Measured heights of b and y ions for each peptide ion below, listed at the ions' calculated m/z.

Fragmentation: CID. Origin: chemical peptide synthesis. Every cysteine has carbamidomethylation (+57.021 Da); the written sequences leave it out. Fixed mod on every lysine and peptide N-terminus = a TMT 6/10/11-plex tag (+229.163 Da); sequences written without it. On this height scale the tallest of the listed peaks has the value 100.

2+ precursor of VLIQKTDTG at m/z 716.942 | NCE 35
(329.239 | 8) [b1]
(442.323 | 9) [b2]
(520.865 | 8) [b5 2+]
(555.407 | 7) [b3]
(571.389 | 5) [b6 2+]
(628.903 | 100) [b7 2+]
(679.426 | 6) [b8 2+]
(683.465 | 4) [b4]
(750.419 | 4) [y5]
(878.478 | 7) [y6]
(991.562 | 8) [y7]
(1104.646 | 12) [y8]

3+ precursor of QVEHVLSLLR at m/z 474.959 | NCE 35
(175.119 | 3) [y1]
(288.203 | 2) [y2]
(358.229 | 2) [b1]
(362.203 | 100) [b4 2+]
(401.287 | 4) [y3]
(411.737 | 45) [b5 2+]
(419.269 | 15) [y7 2+]
(457.297 | 6) [b2]
(468.279 | 7) [b6 2+]
(488.319 | 27) [y4]
(511.795 | 4) [b7 2+]
(568.337 | 1) [b8 2+]
(586.340 | 26) [b3]
(601.403 | 72) [y5]
(624.879 | 5) [b9 2+]
(700.472 | 22) [y6]
(723.399 | 15) [b4]
(837.531 | 2) [y7]

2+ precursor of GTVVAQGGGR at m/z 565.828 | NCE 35
(175.119 | 18) [y1]
(232.140 | 3) [y2]
(287.192 | 18) [b1]
(289.162 | 3) [y3]
(346.183 | 11) [y4]
(372.212 | 5) [y8 2+]
(388.239 | 29) [b2]
(422.735 | 5) [y9 2+]
(474.242 | 16) [y5]
(487.308 | 71) [b3]
(545.279 | 100) [y6]
(586.376 | 76) [b4]
(644.347 | 50) [y7]
(657.413 | 61) [b5]
(743.416 | 29) [y8]
(785.472 | 50) [b6]
(842.493 | 24) [b7]
(844.464 | 24) [y9]
(899.515 | 16) [b8]
(956.536 | 45) [b9]

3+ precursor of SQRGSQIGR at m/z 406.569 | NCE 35
(173.116 | 2) [y3 2+]
(175.119 | 31) [y1]
(232.140 | 20) [y2]
(237.145 | 5) [y4 2+]
(280.661 | 4) [y5 2+]
(301.185 | 52) [b3 2+]
(309.172 | 7) [y6 2+]
(317.202 | 14) [b1]
(329.695 | 12) [b4 2+]
(345.224 | 38) [y3]
(373.211 | 19) [b5 2+]
(387.222 | 61) [y7 2+]
(437.241 | 74) [b6 2+]
(445.261 | 27) [b2]
(451.252 | 8) [y8 2+]
(473.283 | 21) [y4]
(493.783 | 63) [b7 2+]
(522.293 | 100) [b8 2+]
(560.315 | 21) [y5]
(601.362 | 6) [b3]
(617.337 | 39) [y6]
(745.415 | 1) [b5]
(873.474 | 2) [b6]

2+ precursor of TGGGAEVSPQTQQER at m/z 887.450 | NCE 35
(304.162 | 2) [y2]
(331.218 | 9) [b1]
(388.239 | 6) [b2]
(432.220 | 3) [y3]
(445.261 | 9) [b3]
(487.239 | 1) [y8 2+]
(502.282 | 16) [b4]
(560.279 | 5) [y4]
(573.319 | 23) [b5]
(661.326 | 11) [y5]
(702.362 | 100) [b6]
(789.385 | 3) [y6]
(801.430 | 77) [b7]
(888.462 | 14) [b8]
(973.470 | 70) [y8]
(1072.538 | 56) [y9]
(1113.574 | 17) [b10]
(1201.581 | 20) [y10]
(1214.621 | 8) [b11]
(1272.618 | 8) [y11]
(1329.639 | 10) [y12]
(1342.680 | 9) [b12]
(1386.661 | 10) [y13]
(1443.682 | 31) [y14]
(1470.739 | 4) [b13]
(1599.781 | 20) [b14]

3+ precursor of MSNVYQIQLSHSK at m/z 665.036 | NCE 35
(300.687 | 13) [y3 2+]
(344.203 | 13) [y4 2+]
(361.211 | 8) [b1]
(376.276 | 33) [y1]
(400.745 | 14) [y5 2+]
(448.243 | 3) [b2]
(463.308 | 100) [y2]
(464.774 | 27) [y6 2+]
(521.316 | 18) [y7 2+]
(562.286 | 34) [b3]
(585.346 | 3) [y8 2+]
(600.367 | 71) [y3]
(687.399 | 90) [y4]
(716.411 | 2) [y10 2+]
(765.900 | 12) [b11 2+]
(800.483 | 60) [y5]
(809.416 | 33) [b12 2+]
(816.949 | 14) [y12 2+]
(824.417 | 39) [b5]
(928.541 | 20) [y6]
(952.476 | 77) [b6]
(1041.625 | 10) [y7]
(1065.560 | 32) [b7]
(1169.684 | 2) [y8]
(1193.619 | 20) [b8]
(1306.703 | 11) [b9]
(1393.735 | 10) [b10]

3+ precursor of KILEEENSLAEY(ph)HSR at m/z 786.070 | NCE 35
(262.151 | 6) [y2]
(294.218 | 9) [b1 2+]
(350.760 | 19) [b2 2+]
(386.145 | 2) [y5 2+]
(399.210 | 9) [y3]
(407.302 | 31) [b3 2+]
(421.663 | 4) [y6 2+]
(471.823 | 54) [b4 2+]
(478.205 | 5) [y7 2+]
(521.721 | 19) [y8 2+]
(536.344 | 73) [b5 2+]
(578.743 | 11) [y9 2+]
(587.428 | 28) [b1]
(600.866 | 85) [b6 2+]
(642.240 | 47) [y4]
(643.264 | 14) [y10 2+]
(657.887 | 70) [b7 2+]
(700.512 | 16) [b2]
(701.403 | 90) [b8 2+]
(707.785 | 8) [y11 2+]
(757.945 | 56) [b9 2+]
(771.282 | 34) [y5]
(772.307 | 14) [y12 2+]
(793.464 | 26) [b10 2+]
(813.596 | 7) [b3]
(828.849 | 5) [y13 2+]
(842.319 | 100) [y6]
(857.985 | 34) [b11 2+]
(885.391 | 4) [y14 2+]
(942.639 | 11) [b4]
(955.403 | 31) [y7]
(979.500 | 28) [b12 2+]
(1042.435 | 35) [y8]
(1048.029 | 10) [b13 2+]
(1071.681 | 12) [b5]
(1091.545 | 26) [b14 2+]
(1156.478 | 18) [y9]
(1200.724 | 11) [b6]
(1285.521 | 6) [y10]
(1314.767 | 6) [b7]
(1401.799 | 3) [b8]
(1414.563 | 10) [y11]
(1514.883 | 3) [b9]
(1543.606 | 2) [y12]
(1585.920 | 2) [b10]
(1656.690 | 3) [y13]
(1714.963 | 1) [b11]
(1769.774 | 1) [y14]

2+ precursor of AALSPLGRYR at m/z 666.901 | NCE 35
(301.207 | 46) [b1]
(338.182 | 19) [y2]
(372.244 | 56) [b2]
(485.328 | 77) [b3]
(498.314 | 54) [b8 2+]
(516.801 | 15) [y9 2+]
(551.305 | 15) [y4]
(572.361 | 100) [b4]
(579.845 | 42) [b9 2+]
(761.442 | 50) [y6]
(782.497 | 23) [b6]
(839.519 | 15) [b7]
(848.474 | 56) [y7]
(961.558 | 23) [y8]
(995.620 | 19) [b8]
(1032.595 | 25) [y9]
(1158.683 | 52) [b9]

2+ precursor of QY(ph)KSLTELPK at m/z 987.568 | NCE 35
(358.229 | 2) [b1]
(376.276 | 39) [y1]
(473.328 | 68) [y2]
(579.820 | 2) [b5 2+]
(586.413 | 27) [y3]
(601.258 | 3) [b2]
(630.344 | 1) [b6 2+]
(687.442 | 3) [y8 2+]
(694.865 | 7) [b7 2+]
(715.455 | 9) [y4]
(751.407 | 11) [b8 2+]
(799.933 | 5) [b9 2+]
(808.957 | 5) [y9 2+]
(816.503 | 13) [y5]
(929.587 | 100) [y6]
(958.516 | 10) [b3]
(1016.619 | 7) [y7]
(1045.548 | 5) [b4]
(1158.632 | 9) [b5]
(1259.680 | 1) [b6]
(1373.877 | 2) [y8]
(1388.723 | 27) [b7]
(1501.807 | 56) [b8]
(1598.859 | 4) [b9]
(1616.906 | 5) [y9]

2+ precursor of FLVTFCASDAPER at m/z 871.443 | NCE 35
(377.239 | 26) [b1]
(401.214 | 6) [y3]
(472.251 | 100) [y4]
(490.323 | 30) [b2]
(577.251 | 2) [y10 2+]
(587.278 | 3) [y5]
(589.391 | 31) [b3]
(674.310 | 5) [y6]
(690.439 | 16) [b4]
(745.348 | 9) [y7]
(837.507 | 10) [b5]
(905.378 | 11) [y8]
(997.538 | 9) [b6]
(1052.447 | 14) [y9]
(1068.575 | 10) [b7]
(1153.494 | 40) [y10]
(1155.607 | 6) [b8]
(1252.563 | 28) [y11]
(1270.634 | 92) [b9]
(1341.671 | 14) [b10]
(1365.647 | 21) [y12]
(1567.766 | 6) [b12]